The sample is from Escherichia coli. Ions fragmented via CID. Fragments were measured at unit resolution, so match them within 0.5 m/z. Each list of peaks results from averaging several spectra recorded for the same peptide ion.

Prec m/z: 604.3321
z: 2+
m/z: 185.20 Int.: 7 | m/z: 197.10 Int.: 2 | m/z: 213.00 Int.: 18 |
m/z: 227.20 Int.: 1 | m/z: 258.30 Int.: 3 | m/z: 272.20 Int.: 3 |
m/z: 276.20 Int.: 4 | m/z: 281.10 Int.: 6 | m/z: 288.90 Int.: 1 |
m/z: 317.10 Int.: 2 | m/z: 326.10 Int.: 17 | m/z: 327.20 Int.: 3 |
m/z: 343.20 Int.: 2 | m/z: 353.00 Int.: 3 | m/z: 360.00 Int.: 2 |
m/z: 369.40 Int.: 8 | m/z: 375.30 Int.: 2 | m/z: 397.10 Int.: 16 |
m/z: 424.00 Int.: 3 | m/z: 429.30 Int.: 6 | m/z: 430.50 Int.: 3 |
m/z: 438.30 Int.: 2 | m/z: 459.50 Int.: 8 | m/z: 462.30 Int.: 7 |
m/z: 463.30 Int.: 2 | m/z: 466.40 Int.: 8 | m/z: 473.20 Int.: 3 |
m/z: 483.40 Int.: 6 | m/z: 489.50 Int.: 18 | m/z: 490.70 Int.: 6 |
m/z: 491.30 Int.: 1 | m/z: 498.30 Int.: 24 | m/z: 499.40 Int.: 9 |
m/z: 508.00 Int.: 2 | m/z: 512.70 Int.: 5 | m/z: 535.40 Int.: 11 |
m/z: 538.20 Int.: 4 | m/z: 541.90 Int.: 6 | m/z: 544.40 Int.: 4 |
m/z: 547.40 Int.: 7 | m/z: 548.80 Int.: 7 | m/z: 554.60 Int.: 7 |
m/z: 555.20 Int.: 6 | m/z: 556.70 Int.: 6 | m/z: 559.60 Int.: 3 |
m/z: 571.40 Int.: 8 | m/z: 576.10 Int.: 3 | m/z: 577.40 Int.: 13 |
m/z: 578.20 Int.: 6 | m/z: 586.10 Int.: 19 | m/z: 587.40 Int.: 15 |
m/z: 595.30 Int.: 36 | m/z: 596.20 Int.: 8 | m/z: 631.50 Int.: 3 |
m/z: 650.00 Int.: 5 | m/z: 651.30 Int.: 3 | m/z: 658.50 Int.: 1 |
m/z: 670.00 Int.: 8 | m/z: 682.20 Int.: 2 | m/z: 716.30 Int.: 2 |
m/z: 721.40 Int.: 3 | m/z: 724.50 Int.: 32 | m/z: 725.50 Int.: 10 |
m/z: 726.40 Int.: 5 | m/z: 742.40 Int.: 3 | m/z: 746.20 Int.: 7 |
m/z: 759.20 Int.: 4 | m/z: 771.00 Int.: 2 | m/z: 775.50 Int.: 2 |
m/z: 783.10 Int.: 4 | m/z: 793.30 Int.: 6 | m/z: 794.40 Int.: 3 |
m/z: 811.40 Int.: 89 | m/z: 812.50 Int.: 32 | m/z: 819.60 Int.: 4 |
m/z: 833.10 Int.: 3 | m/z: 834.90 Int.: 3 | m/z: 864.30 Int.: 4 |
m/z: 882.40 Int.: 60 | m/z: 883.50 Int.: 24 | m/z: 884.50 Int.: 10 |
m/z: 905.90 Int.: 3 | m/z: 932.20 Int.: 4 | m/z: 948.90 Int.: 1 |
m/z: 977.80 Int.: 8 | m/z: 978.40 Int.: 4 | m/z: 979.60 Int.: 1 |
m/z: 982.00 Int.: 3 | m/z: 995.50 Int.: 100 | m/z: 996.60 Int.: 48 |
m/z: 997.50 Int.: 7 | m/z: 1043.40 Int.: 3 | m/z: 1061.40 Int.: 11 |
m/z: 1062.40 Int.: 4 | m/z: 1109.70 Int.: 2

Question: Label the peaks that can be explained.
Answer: 276.20 [y2], 375.30 [y3], 462.30 [y4], 577.40 [y5], 724.50 [y6], 811.40 [y7], 882.40 [y8], 995.50 [y9], 498.30 [y9^2], 213.00 [b2], 326.10 [b3], 397.10 [b4], 631.50 [b6], 1061.40 [b10], 793.30 [y7-H2O], 864.30 [y8-H2O], 489.50 [y9-H2O^2], 466.40 [b5-H2O], 185.20 [a2], 369.40 [a4], 595.30 [precursor-H2O^2], 463.30 [y4 iso1], 725.50 [y6 iso1], 812.50 [y7 iso1], 883.50 [y8 iso1], 996.60 [y9 iso1], 1062.40 [b10 iso1]

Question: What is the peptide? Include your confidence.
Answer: VLLASFDSVEK
Match confidence: confident